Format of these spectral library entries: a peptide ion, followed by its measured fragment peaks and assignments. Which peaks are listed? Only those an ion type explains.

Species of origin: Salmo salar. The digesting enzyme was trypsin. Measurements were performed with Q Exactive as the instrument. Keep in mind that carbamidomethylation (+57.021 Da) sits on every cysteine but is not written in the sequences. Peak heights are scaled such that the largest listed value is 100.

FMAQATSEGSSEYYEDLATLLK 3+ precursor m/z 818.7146
199.180 [66] internal LL-28,
227.175 [86] internal LL,
251.121 [58] a2,
260.196 [39] y2,
279.115 [41] b2,
293.112 [29] internal EY,
331.142 [14] internal MAQ,
350.151 [15] b3,
373.281 [28] y3,
408.139 [29] internal YED,
474.329 [62] y4,
478.206 [14] b4,
545.365 [45] y5,
549.245 [15] b5,
632.289 [12] b6-18,
650.296 [16] b6,
658.448 [38] y6,
773.475 [58] y7,
848.361 [12] b8-18,
902.519 [100] y8,
1065.581 [86] y9,
1208.491 [12] b12-18,
1228.647 [37] y10
How sure: very high, 99%

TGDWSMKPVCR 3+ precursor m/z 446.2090
159.091 [38] imm. W,
175.119 [15] y1,
335.149 [5] y2,
434.217 [7] y3,
439.222 [8] y7^2,
514.243 [8] y4-17,
531.270 [100] y4,
589.773 [5] y9^2,
618.285 [7] y10^2,
659.364 [24] y5,
790.406 [19] y6,
877.437 [25] y7
How sure: very high, 99%

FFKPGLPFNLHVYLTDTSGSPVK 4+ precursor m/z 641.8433
155.081 [27] internal PG,
169.133 [28] internal PV-28,
189.087 [15] internal TS,
197.128 [18] internal PV,
267.149 [49] a2,
276.171 [16] internal FK,
295.144 [16] b2,
343.234 [81] y3,
359.170 [19] internal PFN,
396.260 [27] internal KPGL,
430.267 [18] y4,
472.254 [14] internal LPFN,
487.287 [58] y5,
556.307 [13] y6-18,
574.319 [100] y6,
609.314 [32] internal PFNLH,
649.857 [18] b11^2,
675.367 [65] y7,
690.395 [40] b6,
699.389 [20] b12^2,
708.382 [37] internal PFNLHV,
772.381 [16] y8-18,
790.393 [40] y8,
891.441 [26] y9,
1167.585 [13] y11,
1168.597 [14] y11 isotope
How sure: very high, 99%

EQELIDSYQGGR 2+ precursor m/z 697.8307
240.097 [69] b2-18,
258.108 [15] b2,
289.161 [12] y3,
369.140 [67] b3-18,
387.150 [13] b3,
400.194 [6] y4-17,
417.220 [8] y4,
482.223 [12] b4-18,
500.236 [3] b4,
563.261 [1] y5-17,
580.282 [10] y5,
650.292 [1] y6-17,
667.314 [64] y6,
764.327 [5] y7-18,
765.316 [6] y7-17,
782.341 [100] y7,
877.415 [2] y8-18,
895.425 [59] y8,
1008.510 [28] y9,
1119.546 [7] y10-18,
1137.552 [28] y10
How sure: very high, 99%